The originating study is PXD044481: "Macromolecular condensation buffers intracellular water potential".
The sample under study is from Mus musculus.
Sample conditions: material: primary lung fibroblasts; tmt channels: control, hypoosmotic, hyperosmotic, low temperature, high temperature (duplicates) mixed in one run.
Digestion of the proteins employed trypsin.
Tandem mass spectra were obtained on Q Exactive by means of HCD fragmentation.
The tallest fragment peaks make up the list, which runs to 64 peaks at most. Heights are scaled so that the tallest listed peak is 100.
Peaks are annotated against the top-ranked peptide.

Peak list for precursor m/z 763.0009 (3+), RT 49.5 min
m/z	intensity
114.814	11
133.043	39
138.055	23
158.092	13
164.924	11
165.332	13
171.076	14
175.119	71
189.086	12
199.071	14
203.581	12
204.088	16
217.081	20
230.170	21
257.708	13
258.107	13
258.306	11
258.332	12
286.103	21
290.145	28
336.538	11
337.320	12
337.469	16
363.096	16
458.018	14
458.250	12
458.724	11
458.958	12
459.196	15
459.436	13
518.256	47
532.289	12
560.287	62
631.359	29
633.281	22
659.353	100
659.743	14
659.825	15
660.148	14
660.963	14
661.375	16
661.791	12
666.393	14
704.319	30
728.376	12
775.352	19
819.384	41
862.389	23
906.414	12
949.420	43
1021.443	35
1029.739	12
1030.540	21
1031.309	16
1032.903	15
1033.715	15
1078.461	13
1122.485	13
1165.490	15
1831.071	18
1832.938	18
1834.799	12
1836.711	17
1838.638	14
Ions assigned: 659.353 -> b4 | 175.119 -> y1 | 560.287 -> b3 | 518.256 -> y4 | 949.420 -> y9 | 819.384 -> b5 | 133.043 -> immonium C(cam) | 1021.443 -> b7 | 704.319 -> y6 | 631.359 -> a4 | 290.145 -> y2 | 862.389 -> y8 | 633.281 -> y5 | 230.170 -> tag ion | 217.081 -> internal DT | 775.352 -> y7 | 363.096 -> internal C(cam)SD | 1165.490 -> y11 | 171.076 -> internal TS-H2O | 199.071 -> internal DT-H2O | 158.092 -> y1-NH3 | 1078.461 -> y10 | 258.107 -> internal AAD | 1122.485 -> b8 | 906.414 -> b6 | 189.086 -> internal TS | 532.289 -> a3
Leading candidate: (tmt)-ENSVC(cam)SDTSESSAADVEDR 99%
Mods: a TMT 6/10/11-plex tag on the N-terminus and carbamidomethylation on C5
Molecular formula: C85[13C]4H144N25[15N]O42S
Calculated monoisotopic mass: 2285.9757 Da
Mass error: +2.3 ppm
Explained intensity: 60%
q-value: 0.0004
Source protein: Unconventional prefoldin RPB5 interactor (Uri1, Q3TLD5)
Position in protein: 413-431
Measured neutral mass: 2285.981 Da
Residues the ladder does not order: E1-S3, V16-E17